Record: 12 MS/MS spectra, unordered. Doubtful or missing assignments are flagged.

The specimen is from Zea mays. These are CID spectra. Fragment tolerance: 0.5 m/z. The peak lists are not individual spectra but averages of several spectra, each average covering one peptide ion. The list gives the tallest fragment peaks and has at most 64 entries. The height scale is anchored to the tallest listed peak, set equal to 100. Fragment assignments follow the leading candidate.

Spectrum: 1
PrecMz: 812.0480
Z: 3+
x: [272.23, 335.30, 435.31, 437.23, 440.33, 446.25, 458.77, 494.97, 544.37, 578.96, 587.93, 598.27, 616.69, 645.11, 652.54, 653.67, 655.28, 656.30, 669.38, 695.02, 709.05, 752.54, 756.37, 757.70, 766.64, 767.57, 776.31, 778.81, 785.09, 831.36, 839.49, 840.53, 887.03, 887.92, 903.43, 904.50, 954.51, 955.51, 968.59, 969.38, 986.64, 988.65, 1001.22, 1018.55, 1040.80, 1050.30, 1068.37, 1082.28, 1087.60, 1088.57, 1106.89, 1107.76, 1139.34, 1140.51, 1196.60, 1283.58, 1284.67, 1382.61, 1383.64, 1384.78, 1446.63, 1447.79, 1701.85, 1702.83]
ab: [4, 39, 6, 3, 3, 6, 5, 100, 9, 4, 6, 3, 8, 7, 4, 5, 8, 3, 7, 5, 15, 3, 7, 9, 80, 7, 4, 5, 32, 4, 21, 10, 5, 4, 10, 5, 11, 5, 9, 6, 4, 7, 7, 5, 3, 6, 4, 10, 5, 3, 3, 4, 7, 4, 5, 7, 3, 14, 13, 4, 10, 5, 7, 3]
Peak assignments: 272.23: y2 +PR; 435.31: y3 +Y; 598.27: y4 +Y; 655.28: y5 +G; 756.37: y6 +T; 903.43: y7 +M[Oxidation]; 1018.55: y8 +D; 1446.63: y13; 669.38: b4; 335.30: b4 2+; 437.23: b6 2+ +FG; 988.65: b7 +D; 494.97: b7 2+; 1087.60: b8 +V; 544.37: b8 2+; 587.93: b9 2+ +S; 709.05: b12 2+ +GGQ; 766.64: b13 2+ +D; 1082.28: b18 2+; 440.33: b2-NH3; 757.70: b13-H2O 2+ or b13-NH3 2+; 656.30: y5 isotope; 904.50: y7 isotope; 1088.57: b8 isotope; 1447.79: y13 isotope
Assignment: [TMT6plex]-ARPDFGDVSGGQDM[Oxidation]TGYYPR (very high, 99%)
Elemental formula: C102[13C]4H157N28[15N]O35S

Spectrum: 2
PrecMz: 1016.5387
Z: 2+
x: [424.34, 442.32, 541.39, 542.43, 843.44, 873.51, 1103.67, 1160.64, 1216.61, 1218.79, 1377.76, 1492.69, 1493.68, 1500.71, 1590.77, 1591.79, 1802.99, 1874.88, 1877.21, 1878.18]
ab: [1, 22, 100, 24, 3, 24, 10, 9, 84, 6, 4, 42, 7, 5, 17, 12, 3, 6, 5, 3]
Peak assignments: 442.32: y4; 541.39: y5 +V; 1216.61: y11; 873.51: b7; 1590.77: b13; 424.34: y4-H2O; 542.43: y5 isotope; 1591.79: b13 isotope
Assignment: [TMT6plex]-DSTALVGGPYWDVPLGR (high, 90%)
Elemental formula: C90[13C]4H143N22[15N]O27

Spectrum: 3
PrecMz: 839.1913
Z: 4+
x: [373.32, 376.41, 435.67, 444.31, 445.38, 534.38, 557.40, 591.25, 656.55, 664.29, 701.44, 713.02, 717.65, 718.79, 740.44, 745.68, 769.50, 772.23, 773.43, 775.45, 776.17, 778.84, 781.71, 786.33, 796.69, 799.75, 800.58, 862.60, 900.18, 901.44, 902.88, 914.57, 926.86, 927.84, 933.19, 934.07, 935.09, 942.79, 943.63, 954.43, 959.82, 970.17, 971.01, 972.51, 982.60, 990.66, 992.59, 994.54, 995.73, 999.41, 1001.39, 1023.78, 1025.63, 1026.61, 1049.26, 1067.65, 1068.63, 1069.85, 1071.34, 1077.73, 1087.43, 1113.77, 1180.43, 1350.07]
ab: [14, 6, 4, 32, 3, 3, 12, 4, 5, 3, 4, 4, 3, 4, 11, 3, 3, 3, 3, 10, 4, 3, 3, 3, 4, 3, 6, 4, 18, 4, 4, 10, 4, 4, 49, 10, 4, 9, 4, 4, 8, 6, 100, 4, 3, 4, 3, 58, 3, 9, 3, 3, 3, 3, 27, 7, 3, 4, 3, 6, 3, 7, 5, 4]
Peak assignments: 373.32: y3 +PTR; 444.31: y4 +A; 557.40: y5 +L; 656.55: y6 +V; 769.50: y7 +L; 959.82: y17 2+; 1023.78: y18 2+ +Q; 954.43: b7; 1067.65: b8 +I; 775.45: b12 2+; 914.57: b14 2+ +DY; 942.79: b15 2+ +G; 999.41: b16 2+ +L; 1049.26: b17 2+ +V; 1113.77: b18 2+ +E; 445.38: y4 isotope; 1068.63: b8 isotope
Assignment: [TMT6plex]-TATFC[Carbamidomethyl]SGILQQLDYGLVEC[Carbamidomethyl]QALVLAPTR (high, 90%)
Elemental formula: C145[13C]4H242N37[15N]O45S2
Source protein: Eukaryotic initiation factor 4A (Q41741)

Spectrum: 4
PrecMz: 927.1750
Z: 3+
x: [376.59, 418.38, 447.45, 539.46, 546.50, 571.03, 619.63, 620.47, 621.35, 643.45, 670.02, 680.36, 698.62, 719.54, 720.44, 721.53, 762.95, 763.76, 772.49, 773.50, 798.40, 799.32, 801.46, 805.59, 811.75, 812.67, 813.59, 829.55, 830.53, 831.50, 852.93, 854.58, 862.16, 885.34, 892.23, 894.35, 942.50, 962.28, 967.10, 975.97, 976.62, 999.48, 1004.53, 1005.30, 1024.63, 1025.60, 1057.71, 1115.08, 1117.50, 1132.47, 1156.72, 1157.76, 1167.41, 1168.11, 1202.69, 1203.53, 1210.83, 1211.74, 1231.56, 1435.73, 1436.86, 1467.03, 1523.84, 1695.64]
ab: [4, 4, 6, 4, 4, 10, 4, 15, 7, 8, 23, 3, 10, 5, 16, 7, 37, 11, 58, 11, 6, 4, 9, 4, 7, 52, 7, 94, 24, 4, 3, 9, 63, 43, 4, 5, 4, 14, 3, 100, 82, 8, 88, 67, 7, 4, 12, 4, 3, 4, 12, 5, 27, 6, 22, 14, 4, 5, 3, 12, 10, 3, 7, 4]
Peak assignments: 447.45: y2 +AK[TMT6plex]; 546.50: y3 +V; 772.49: y5 +PE; 829.55: y6 +G; 1057.71: y8 +EV; 1156.72: y9 +V; 885.34: y15 2+; 720.44: b4; 571.03: b8 2+; 620.47: b9 2+ +V; 670.02: b10 2+ +V; 698.62: b11 2+ +G; 762.95: b12 2+ +E; 812.67: b13 2+ +V; 862.16: b14 2+ +V; 975.97: b16 2+ +EV; 1004.53: b17 2+ +G; 1117.50: b19 2+ +PE; 1167.41: b20 2+ +V; 1202.69: b21 2+ +A; 1523.84: y13-NH3; 967.10: b16-H2O 2+; 1211.74: a9; 773.50: y5 isotope; 830.53: y6 isotope; 1157.76: y9 isotope
Assignment: [TMT6plex]-YPMVPGHEVVGEVVEVGPEVAK[TMT6plex] (very high, 99%)
Elemental formula: C121[13C]8H205N27[15N]2O36S
Source protein: Probable cinnamyl alcohol dehydrogenase (CAD, O24562)

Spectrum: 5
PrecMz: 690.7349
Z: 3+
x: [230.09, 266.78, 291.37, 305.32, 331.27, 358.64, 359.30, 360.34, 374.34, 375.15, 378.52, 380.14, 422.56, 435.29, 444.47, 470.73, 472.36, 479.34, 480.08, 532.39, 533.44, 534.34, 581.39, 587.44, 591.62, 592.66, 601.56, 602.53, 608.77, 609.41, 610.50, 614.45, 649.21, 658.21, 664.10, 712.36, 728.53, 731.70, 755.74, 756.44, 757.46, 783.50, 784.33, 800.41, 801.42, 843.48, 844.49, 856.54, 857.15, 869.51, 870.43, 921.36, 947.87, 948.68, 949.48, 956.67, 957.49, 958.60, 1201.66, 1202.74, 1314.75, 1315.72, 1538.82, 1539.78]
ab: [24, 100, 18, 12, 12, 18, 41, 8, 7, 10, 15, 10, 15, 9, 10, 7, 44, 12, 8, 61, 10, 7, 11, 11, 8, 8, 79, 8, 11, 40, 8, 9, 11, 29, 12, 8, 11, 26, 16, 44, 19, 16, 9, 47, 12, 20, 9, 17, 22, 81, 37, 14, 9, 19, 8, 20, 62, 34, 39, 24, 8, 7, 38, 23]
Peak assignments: 532.39: y2 +K[TMT6plex]R; 266.78: y2 2+; 843.48: y5 +PVD; 422.56: y5 2+; 957.49: y6 +N; 479.34: y6 2+; 1201.66: y8 +PF; 601.56: y8 2+; 1314.75: y9 +L; 658.21: y9 2+; 731.70: y10 2+ +F; 800.41: y11 2+ +H; 856.54: y12 2+ +I; 359.30: b1 +[TMT6plex]-E; 472.36: b2 +I; 609.41: b3 +H; 305.32: b3 2+; 756.44: b4 +F; 869.51: b5 +L; 435.29: b5 2+; 614.45: b8 2+ +PFN; 712.36: b10 2+ +PV; 1538.82: b11 +D; 948.68: b12 2+ +K[TMT6plex]; 331.27: a1; 581.39: a3; 728.53: y4-H2O or a4; 360.34: b1 isotope; 533.44: y2 isotope; 610.50: b3 isotope; 757.46: b4 isotope; 844.49: y5 isotope; 870.43: b5 isotope; 958.60: y6 isotope; 1202.74: y8 isotope; 1315.72: y9 isotope; 1539.78: b11 isotope
Assignment: [TMT6plex]-EIHFLPFNPVDK[TMT6plex]R (very high, 99%)
Elemental formula: C92[13C]8H154N22[15N]2O23

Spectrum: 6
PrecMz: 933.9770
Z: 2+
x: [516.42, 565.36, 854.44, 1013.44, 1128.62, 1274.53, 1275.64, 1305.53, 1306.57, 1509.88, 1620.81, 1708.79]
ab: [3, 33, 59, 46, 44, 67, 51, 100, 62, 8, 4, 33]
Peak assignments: 854.44: y4; 1274.53: y7 +FWS; 1013.44: b6; 1305.53: b8 +YE; 565.36: a3; 1275.64: y7 isotope; 1306.57: b8 isotope
Assignment: [TMT6plex]-SFEFWSYEWK[TMT6plex] (high, 90%)
Elemental formula: C87[13C]8H125N15[15N]2O22

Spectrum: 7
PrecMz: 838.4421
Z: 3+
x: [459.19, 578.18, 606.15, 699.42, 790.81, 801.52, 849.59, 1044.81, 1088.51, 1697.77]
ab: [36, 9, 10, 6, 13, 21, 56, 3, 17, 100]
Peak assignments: 1088.51: b7; 1697.77: b12; 849.59: b12 2+; 1044.81: y7-H2O; 790.81: b11-H2O 2+
Assignment: [TMT6plex]-QNLGWPYDTFFVPEDVK[TMT6plex] (low, 60%)

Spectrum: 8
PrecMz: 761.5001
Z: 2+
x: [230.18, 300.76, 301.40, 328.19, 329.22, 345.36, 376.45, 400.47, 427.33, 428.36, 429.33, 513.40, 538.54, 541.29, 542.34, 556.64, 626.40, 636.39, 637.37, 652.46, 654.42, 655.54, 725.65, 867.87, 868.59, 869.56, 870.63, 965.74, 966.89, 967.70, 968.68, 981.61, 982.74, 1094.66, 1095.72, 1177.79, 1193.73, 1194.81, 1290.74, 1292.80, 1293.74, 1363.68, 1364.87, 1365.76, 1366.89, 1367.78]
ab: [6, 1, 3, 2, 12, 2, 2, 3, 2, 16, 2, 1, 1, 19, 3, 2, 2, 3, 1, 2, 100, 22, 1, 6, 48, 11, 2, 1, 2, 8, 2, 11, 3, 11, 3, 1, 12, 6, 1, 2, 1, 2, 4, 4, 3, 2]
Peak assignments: 981.61: y9; 1094.66: y10 +L; 1193.73: y11 +V; 329.22: b1 +[TMT6plex]-V; 428.36: b2 +V; 541.29: b3 +L; 967.70: b7; 1177.79: b9 +PI; 513.40: a3; 626.40: a4; 654.42: y6 or b4; 868.59: y8 or b6; 429.33: b2 isotope; 542.34: b3 isotope; 968.68: b7 isotope; 982.74: y9 isotope; 1095.72: y10 isotope; 1194.81: y11 isotope
Assignment: [TMT6plex]-VVLLVDVPIIGR (very high, 99%)
Elemental formula: C69[13C]4H129N16[15N]O17

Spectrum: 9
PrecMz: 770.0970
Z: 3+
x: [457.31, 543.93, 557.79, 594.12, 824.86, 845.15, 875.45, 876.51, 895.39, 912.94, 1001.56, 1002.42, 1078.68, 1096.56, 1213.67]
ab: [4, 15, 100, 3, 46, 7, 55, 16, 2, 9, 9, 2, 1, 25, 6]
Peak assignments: 875.45: y9; 1001.56: b7; 557.79: b8 2+ +L; 1213.67: b9 +V; 824.86: b14 2+; 1096.56: b8-H2O; 876.51: y9 isotope; 1002.42: b7 isotope
Assignment: [TMT6plex]-HLDHGVLLVGYGASGFAPIR (high, 90%)
Elemental formula: C104[13C]4H167N28[15N]O27
Source protein: Cysteine proteinase 1 (CCP1, Q10716)

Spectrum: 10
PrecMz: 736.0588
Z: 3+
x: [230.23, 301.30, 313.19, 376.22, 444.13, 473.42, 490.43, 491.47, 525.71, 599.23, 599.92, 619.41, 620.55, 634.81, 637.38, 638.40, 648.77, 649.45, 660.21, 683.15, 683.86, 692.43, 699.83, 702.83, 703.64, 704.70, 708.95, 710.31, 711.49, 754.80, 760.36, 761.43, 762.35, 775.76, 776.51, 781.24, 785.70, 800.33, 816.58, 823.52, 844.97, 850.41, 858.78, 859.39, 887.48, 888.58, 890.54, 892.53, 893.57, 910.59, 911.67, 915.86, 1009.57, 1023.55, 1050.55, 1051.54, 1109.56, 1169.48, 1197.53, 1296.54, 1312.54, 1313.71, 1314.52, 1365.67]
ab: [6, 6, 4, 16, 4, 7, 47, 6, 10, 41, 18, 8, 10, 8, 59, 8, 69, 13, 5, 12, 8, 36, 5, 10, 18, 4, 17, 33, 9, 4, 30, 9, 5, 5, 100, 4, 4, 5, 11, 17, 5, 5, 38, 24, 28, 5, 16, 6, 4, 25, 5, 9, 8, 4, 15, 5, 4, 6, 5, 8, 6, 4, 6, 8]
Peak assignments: 376.22: y1 +K[TMT6plex]; 490.43: y2 +N; 637.38: y3 +F; 823.52: y4 +W; 910.59: y5 +S; 1009.57: y6 +V; 703.64: b5; 816.58: b6 +L; 887.48: b7 +A; 1050.55: b8 +Y; 525.71: b8 2+; 1197.53: b9 +M[Oxidation]; 599.23: b9 2+; 1296.54: b10 +V; 648.77: b10 2+; 692.43: b11 2+ +S; 785.70: b12 2+ +W; 858.78: b13 2+ +F; 915.86: b14 2+ +N; 473.42: y2-NH3; 619.41: y3-H2O; 620.55: y3-NH3; 892.53: y5-H2O; 1365.67: b11-H2O; 776.51: b12-H2O 2+; 491.47: y2 isotope; 638.40: y3 isotope; 704.70: b5 isotope; 888.58: b7 isotope; 911.67: y5 isotope; 1051.54: b8 isotope
Assignment: [TMT6plex]-TAETALAYM[Oxidation]VSWFNK[TMT6plex] (very high, 99%)
Elemental formula: C96[13C]8H158N20[15N]2O28S

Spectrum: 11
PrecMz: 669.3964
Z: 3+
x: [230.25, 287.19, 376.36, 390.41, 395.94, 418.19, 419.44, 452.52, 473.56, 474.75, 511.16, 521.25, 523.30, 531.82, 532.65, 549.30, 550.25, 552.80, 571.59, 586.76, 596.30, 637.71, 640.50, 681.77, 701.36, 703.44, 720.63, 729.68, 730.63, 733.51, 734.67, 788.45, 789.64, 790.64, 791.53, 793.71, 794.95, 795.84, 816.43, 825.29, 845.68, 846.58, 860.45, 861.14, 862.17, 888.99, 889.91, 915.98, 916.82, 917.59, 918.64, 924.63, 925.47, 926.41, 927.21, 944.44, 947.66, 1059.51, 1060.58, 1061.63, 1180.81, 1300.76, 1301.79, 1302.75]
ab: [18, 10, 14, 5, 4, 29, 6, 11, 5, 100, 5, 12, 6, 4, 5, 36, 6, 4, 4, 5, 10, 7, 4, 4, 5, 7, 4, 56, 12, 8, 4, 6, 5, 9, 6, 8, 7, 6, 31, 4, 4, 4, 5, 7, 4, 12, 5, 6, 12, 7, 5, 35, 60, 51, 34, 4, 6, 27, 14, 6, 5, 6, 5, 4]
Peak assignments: 376.36: y1 +K[TMT6plex]; 733.51: y2 +K[TMT6plex]; 846.58: y3 +L; 947.66: y4 +T; 474.75: y4 2+; 531.82: y5 2+ +D; 596.30: y6 2+ +Q; 729.68: y9 2+ +PGI; 860.45: y11 2+ +MM; 287.19: b1 +[TMT6plex]-G; 418.19: b2 +M; 549.30: b3 +M; 703.44: b5 +PG; 816.43: b6 +I; 944.44: b7 +Q; 1059.51: b8 +D; 521.25: a3 or b8-H2O 2+; 550.25: b3 isotope; 734.67: y2 isotope; 1060.58: b8 isotope
Assignment: [TMT6plex]-GMMPGIQDTLK[TMT6plex]K[TMT6plex] (very high, 99%)
Elemental formula: C80[13C]12H159N18[15N]3O23S2

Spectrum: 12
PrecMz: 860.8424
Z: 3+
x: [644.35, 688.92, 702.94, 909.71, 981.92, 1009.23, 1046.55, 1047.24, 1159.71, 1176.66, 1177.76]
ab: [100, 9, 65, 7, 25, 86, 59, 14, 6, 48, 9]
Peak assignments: 1176.66: y10; 702.94: b11 2+; 1046.55: b19 2+; 1159.71: y10-NH3; 644.35: b10-H2O 2+; 1009.23: b18-H2O 2+; 1177.76: y10 isotope
Assignment: [TMT6plex]-LVQIEHALTAVGSGQTSLGIK[TMT6plex] (low, 60%)